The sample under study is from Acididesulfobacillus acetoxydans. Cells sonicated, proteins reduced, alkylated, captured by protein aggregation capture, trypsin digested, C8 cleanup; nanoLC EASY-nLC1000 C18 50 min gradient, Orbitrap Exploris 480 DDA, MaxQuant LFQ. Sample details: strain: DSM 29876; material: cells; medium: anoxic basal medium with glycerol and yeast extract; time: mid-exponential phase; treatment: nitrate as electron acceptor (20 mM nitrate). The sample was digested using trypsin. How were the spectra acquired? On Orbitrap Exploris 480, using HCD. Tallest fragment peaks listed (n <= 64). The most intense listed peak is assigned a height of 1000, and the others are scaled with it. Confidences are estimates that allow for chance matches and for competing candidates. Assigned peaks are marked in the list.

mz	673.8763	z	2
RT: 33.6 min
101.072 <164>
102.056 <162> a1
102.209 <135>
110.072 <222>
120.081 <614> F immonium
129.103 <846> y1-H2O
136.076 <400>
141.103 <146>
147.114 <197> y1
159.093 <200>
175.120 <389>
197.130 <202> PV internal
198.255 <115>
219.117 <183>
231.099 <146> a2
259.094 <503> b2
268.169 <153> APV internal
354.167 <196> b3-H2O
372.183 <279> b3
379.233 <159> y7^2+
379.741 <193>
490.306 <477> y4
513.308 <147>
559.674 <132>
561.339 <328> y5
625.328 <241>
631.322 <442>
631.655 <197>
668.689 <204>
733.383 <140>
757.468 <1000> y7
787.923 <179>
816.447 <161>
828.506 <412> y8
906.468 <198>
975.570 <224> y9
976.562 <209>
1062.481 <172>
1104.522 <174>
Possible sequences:
1) EELFAPVAPVFK, firm, 99%
PTMs: none; Formula: C66H99N13O17; Theoretical neutral mass: 1345.7282 Da; Precursor mass error: +7.3 ppm; Cleavages seen: 7 of 11; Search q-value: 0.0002; Protein match: Aldehyde dehydrogenase family (DEACI_3490, A0A8S0WA14); Residues: 383-394; Precursor neutral mass: 1345.738 Da; Residues whose order the peaks leave open: P6-V7, P9-F11